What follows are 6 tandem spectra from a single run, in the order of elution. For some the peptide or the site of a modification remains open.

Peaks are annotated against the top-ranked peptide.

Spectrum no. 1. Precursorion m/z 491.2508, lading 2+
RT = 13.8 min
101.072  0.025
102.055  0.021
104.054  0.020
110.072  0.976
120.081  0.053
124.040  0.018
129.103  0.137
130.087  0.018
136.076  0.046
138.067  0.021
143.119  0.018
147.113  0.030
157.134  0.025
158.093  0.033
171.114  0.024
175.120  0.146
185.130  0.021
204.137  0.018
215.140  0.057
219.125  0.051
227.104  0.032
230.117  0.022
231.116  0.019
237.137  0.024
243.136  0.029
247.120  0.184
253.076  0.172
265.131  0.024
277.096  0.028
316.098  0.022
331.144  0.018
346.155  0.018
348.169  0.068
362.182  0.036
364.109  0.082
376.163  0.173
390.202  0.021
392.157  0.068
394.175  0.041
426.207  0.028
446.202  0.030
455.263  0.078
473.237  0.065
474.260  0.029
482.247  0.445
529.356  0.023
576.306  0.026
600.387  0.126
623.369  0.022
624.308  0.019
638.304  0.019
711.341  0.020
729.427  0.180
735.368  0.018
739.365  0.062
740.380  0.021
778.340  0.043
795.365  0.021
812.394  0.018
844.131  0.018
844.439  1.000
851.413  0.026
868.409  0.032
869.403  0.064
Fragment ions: 147.113 [y1+], 390.202 [y3+], 576.306 [y5+], 739.365 [y6+], 868.409 [y7+], 243.136 [b2+], 129.103 [y1-H2O+], 130.087 [y1-NH3+], 215.140 [a2+], 482.247 [prec-H2O++], 102.055 [Imm-E], 136.076 [Imm-Y]
Ranking:
#1 LEYSVNEK | leaning, 75%
Observed mass: 980.487 Da

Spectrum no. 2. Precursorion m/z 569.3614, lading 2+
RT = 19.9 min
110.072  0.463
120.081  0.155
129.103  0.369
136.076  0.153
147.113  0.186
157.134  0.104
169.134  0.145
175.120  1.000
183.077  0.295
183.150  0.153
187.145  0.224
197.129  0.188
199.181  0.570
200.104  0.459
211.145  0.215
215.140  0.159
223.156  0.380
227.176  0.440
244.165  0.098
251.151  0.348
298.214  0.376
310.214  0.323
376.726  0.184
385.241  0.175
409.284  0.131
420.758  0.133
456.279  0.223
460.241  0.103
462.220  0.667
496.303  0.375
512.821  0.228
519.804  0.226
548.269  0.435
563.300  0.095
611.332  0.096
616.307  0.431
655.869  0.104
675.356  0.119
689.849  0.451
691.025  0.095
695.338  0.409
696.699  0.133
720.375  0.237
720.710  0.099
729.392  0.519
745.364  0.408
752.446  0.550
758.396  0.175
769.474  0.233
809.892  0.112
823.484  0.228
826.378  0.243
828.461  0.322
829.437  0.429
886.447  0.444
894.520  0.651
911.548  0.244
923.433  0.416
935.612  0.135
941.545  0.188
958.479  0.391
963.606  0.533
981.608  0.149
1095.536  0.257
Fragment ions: 175.120 [y1+], 769.474 [y6+], 385.241 [y6++], 420.758 [y7++], 911.548 [y8+], 456.279 [y8++], 512.821 [y9++], 227.176 [b2+], 298.214 [b3+], 963.606 [b9+], 752.446 [y6-NH3+], 376.726 [y6-NH3++], 823.484 [y7-NH3+], 894.520 [y8-NH3+], 199.181 [a2+], 935.612 [a9+]
Ranking:
#1 LLAAPLRVER | fairly confident, 85%
Observed mass: 1136.708 Da
Order taken from the database: P5-E9
Probably co-isolated: AQEPSVHEAFDHALR, 3+, precursor 569.62. Ions: 200.104 [b2+], 496.303 [y4+], 611.332 [y5+], 758.396 [y6+], 829.437 [y7+], 958.479 [y8+], 1095.536 [y9+]

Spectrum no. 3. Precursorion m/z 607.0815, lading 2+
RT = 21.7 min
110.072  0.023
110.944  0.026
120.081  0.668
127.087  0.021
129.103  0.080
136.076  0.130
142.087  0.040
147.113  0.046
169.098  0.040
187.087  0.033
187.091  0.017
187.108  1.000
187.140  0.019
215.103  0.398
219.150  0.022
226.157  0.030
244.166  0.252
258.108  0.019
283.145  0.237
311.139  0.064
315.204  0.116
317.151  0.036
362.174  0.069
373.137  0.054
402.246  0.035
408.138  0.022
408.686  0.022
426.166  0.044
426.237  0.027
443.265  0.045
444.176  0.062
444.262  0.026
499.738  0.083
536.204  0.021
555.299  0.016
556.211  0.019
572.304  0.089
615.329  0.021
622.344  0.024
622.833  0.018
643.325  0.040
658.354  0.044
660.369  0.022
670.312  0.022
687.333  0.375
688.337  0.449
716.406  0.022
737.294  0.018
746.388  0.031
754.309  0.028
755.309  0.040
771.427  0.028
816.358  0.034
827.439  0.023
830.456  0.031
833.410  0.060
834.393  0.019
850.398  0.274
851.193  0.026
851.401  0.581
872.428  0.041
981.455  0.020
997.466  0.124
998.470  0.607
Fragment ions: no ion series assigned
Ranking: not identified
Observed mass: 1212.148 Da
Part of the spectrum fits: DVFYDEQAPK, 2+, precursor 606.29. Ions: 147.113 [y1+], 215.103 [b2+], 244.166 [y2+], 315.204 [y3+], 362.174 [b3+], 572.304 [y5+], 687.333 [y6+], 850.398 [y7+], 997.466 [y8+]

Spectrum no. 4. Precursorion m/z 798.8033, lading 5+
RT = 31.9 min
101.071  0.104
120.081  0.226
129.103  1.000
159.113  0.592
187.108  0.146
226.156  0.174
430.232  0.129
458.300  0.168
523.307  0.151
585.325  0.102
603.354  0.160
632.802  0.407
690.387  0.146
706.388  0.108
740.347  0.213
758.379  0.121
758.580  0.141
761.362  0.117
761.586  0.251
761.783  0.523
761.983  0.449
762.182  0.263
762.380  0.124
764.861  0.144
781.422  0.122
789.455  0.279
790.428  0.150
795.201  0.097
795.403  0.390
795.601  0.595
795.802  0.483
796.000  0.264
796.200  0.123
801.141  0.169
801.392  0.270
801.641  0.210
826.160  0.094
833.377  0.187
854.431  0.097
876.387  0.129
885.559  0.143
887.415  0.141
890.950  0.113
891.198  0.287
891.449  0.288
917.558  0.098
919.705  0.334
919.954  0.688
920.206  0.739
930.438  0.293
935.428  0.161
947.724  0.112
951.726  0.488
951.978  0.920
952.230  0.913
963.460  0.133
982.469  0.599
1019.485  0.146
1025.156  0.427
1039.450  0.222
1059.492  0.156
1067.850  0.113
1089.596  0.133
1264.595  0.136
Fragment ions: no ion series assigned
Ranking: none found
Observed mass: 3988.980 Da

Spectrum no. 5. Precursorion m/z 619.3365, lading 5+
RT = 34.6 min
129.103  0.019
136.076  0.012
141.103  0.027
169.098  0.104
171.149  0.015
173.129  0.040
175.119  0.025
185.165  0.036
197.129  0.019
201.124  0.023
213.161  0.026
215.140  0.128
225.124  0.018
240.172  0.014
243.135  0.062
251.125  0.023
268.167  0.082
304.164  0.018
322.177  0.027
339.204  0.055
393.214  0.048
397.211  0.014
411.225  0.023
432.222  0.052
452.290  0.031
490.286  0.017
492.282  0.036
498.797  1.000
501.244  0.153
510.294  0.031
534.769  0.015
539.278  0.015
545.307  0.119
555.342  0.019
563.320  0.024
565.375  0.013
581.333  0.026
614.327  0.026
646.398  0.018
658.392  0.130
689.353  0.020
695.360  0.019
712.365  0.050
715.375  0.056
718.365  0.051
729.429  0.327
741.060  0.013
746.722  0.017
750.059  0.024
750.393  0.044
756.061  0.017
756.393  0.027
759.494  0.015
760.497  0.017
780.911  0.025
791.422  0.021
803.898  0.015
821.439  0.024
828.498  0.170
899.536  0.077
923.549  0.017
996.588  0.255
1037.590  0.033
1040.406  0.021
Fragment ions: no ion series assigned
Ranking: no peptide assigned
Observed mass: 3091.646 Da
Part of the spectrum fits: ELPAVAILQER, 2+, precursor 619.86. Ions: 175.119 [y1+], 243.135 [b2+], 304.164 [y2+], 411.225 [b4+], 432.222 [y3+], 510.294 [b5+], 545.307 [y4+], 581.333 [b6+], 658.392 [y5+], 729.429 [y6+], 828.498 [y7+], 899.536 [y8+], 996.588 [y9+]

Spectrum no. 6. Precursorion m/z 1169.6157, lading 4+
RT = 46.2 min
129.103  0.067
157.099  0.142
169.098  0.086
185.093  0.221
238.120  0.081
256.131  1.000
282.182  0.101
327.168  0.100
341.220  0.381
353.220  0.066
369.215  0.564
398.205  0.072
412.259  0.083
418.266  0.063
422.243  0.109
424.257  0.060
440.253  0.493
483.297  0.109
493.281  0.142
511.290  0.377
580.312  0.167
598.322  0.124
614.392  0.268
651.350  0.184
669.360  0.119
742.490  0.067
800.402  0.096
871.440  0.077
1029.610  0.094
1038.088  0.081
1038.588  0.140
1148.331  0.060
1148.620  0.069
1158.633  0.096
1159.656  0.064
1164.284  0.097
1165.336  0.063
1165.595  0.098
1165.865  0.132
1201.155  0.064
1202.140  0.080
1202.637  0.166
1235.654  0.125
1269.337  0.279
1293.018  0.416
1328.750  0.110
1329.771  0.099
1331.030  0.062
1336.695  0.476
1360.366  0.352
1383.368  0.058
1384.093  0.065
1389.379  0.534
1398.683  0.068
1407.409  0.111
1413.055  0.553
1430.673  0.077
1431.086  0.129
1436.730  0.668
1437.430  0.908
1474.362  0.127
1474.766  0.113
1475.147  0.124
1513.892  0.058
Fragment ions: no ion series assigned
Ranking: unassigned
Observed mass: 4674.434 Da

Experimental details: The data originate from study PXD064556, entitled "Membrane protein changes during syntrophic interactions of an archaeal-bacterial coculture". The study covers Nitratidesulfovibrio vulgaris str. Hildenborough and Methanococcus maripaludis S2. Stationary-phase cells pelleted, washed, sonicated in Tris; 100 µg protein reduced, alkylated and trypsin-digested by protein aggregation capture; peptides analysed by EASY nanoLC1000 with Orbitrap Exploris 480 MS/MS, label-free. Recorded for this sample: material: whole cells; medium: CCMA medium, anaerobic, 37 °C; time: stationary phase. The enzyme used for digestion was trypsin. The spectra come from Orbitrap Exploris 480, and fragmentation was by HCD.